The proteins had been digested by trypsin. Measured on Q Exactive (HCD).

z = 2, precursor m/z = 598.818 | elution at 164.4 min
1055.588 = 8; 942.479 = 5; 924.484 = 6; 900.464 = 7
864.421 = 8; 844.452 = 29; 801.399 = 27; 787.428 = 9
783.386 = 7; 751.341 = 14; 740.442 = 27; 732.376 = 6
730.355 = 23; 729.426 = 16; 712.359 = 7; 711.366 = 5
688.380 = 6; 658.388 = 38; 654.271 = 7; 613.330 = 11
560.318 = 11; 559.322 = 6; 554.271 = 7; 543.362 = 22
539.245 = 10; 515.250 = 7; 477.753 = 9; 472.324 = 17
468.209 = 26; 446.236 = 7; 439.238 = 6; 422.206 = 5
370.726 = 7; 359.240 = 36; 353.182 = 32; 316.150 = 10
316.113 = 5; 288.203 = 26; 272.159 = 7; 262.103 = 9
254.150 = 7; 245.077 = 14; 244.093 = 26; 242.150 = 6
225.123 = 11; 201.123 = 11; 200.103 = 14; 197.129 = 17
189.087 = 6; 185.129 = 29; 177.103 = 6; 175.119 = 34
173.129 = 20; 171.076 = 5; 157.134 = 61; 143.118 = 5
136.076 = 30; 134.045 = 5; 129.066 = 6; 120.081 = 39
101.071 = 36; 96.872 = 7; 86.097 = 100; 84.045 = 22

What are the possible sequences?
[Gln->pyro-Glu]-QLQDADAIALR (99%)

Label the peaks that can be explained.
175.119 y1, 288.203 y2, 359.240 y3, 472.324 y4, 543.362 y5, 658.388 y6, 729.426 y7, 844.452 y8, 225.123 b2, 353.182 b3, 468.209 b4, 539.245 b5, 654.271 b6, 477.753 y9-H2O^2+, 84.045 a1, 197.129 a2, 157.134 internal AI-CO, 185.129 internal AI, 242.150 internal LQ, 244.093 internal QD, 86.097 L/I immonium, 101.071 Q immonium